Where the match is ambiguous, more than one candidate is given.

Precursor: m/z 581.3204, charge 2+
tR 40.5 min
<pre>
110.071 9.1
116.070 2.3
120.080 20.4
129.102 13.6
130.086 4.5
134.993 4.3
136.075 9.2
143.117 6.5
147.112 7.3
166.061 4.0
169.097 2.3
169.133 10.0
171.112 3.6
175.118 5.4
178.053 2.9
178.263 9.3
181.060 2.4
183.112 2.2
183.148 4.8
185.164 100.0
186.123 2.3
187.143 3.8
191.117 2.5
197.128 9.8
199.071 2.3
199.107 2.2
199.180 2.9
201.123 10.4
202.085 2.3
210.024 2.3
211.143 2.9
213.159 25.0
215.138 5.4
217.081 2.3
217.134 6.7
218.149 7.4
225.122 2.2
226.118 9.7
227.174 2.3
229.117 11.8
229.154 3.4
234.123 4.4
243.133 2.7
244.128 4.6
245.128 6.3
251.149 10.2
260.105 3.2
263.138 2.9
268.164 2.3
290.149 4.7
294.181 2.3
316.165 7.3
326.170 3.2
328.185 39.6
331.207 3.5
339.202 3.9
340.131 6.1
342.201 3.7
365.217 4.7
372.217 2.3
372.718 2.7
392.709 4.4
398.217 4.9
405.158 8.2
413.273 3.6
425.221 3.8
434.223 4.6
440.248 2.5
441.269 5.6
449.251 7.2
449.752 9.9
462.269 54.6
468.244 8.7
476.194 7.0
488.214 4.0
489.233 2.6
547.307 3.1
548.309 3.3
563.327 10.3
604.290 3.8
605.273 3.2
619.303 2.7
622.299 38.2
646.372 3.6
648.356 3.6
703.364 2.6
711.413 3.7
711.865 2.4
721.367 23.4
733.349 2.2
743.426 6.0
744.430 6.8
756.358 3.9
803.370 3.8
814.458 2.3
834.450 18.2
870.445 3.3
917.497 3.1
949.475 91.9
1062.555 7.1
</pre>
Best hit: VIDLVC[Carbamidomethyl]PFAK
Probability: 99%
Mods: carbamidomethylation on C6 | Molecular formula: C54H88N12O14S | Theoretical neutral mass: 1160.6264 Da | Intensity explained: 63% | Bonds covered: 9 of 9 | Measured neutral mass: 1160.626 Da
Ion assignments: 120.08 (immonium F), 129.10 (y1-18), 130.09 (y1-17), 147.11 (y1), 185.16 (a2), 201.12 (y2-17), 213.16 (b2), 217.13 (PF-28 internal), 218.15 (y2), 229.12 (ID internal), 245.13 (PF internal), 260.11 (VC[Carbamidomethyl] internal), 316.17 (PFA internal), 328.19 (b3), 342.20 (IDL internal), 365.22 (y3), 405.16 (C[Carbamidomethyl]PF internal), 413.27 (a4), 441.27 (b4), 462.27 (y4), 476.19 (C[Carbamidomethyl]PFA internal), 488.21 (DLVC[Carbamidomethyl] internal), 605.27 (y5-17), 622.30 (y5), 721.37 (y6), 834.45 (y7), 949.48 (y8), 1062.56 (y9)

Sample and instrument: The digestion used trypsin. Spectra were recorded on Orbitrap Fusion Lumos using HCD fragmentation.